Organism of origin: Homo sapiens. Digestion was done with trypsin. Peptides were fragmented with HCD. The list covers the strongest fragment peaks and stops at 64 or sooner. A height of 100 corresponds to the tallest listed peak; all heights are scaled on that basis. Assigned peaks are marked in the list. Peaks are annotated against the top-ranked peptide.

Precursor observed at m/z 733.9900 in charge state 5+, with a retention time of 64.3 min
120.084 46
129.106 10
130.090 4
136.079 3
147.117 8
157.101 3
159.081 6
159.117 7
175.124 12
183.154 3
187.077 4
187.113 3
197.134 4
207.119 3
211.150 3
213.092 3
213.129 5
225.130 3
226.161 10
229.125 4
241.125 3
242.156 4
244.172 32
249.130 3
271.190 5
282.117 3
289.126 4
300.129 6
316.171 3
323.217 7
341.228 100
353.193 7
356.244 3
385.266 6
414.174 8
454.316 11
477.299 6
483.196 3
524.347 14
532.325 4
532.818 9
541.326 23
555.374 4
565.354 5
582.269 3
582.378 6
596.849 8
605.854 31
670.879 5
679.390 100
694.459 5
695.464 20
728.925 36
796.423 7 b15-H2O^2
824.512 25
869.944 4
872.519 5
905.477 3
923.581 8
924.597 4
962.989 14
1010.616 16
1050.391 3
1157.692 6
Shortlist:
1) [Acetyl]-FLTQRLGPGLVDAAQARPSDNC[Carbamidomethyl]VFSVELQLPPK [low]
Neutral mass: 3664.914 Da